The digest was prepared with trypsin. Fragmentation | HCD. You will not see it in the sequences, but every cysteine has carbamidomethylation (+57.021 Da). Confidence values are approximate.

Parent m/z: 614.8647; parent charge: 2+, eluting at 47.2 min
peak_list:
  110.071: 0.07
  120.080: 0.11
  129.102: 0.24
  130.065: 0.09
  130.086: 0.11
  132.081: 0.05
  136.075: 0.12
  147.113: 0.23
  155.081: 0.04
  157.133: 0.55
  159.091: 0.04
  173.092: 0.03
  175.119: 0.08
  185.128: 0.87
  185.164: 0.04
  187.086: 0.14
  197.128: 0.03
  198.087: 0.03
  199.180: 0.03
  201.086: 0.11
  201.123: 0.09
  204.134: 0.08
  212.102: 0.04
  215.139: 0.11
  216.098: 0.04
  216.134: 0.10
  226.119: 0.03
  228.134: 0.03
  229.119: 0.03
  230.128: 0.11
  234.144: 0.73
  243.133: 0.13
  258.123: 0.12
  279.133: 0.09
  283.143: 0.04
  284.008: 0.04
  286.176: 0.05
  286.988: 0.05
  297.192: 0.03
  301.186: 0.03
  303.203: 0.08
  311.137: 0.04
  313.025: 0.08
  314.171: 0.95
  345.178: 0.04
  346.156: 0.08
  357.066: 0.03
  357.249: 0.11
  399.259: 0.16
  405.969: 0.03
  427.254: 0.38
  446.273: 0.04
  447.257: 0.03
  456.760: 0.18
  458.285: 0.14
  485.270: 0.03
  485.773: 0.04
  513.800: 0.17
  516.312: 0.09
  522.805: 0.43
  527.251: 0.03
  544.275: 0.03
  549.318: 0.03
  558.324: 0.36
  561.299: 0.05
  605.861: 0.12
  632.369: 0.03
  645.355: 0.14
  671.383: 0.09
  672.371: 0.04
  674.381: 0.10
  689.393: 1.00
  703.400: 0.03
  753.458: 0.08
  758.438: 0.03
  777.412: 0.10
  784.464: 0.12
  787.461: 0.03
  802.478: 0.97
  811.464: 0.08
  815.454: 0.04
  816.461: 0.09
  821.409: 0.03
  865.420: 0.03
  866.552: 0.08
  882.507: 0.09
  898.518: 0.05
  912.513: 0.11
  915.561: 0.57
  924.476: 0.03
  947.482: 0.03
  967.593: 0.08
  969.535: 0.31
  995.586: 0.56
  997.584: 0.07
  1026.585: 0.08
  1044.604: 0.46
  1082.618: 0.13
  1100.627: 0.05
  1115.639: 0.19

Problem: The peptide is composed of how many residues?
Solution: Its length is 11 residues.

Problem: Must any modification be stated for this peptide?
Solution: No modifications to list.

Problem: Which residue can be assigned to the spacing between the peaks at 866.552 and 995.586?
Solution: Gap of 129.034 observed, consistent with residue mass 129.043 for glutamate (E).

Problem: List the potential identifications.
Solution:
1. LAELIGRLESK - 99%

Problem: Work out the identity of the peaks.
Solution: 129.102 [y1-18]; 130.086 [y1-17]; 147.113 [y1]; 157.133 [a2]; 173.092 [int(AE-28)]; 185.128 [b2]; 201.086 [int(AE)]; 215.139 [int(EL-28)]; 216.134 [y2-18]; 234.144 [y2]; 243.133 [int(EL)]; 286.176 [a3]; 314.171 [b3]; 345.178 [y3-18]; 399.259 [a4]; 427.254 [b4]; 458.285 [y8^2]; 513.800 [y9-18^2]; 522.805 [y9^2]; 549.318 [y10-18^2]; 558.324 [y10^2]; 605.861 [p-18^2]; 632.369 [y5]; 671.383 [y6-18]; 672.371 [y6-17]; 689.393 [y6]; 753.458 [b7]; 784.464 [y7-18]; 802.478 [y7]; 866.552 [b8]; 915.561 [y8]; 967.593 [a9]; 995.586 [b9]; 1026.585 [y9-18]; 1044.604 [y9]; 1082.618 [b10]; 1115.639 [y10]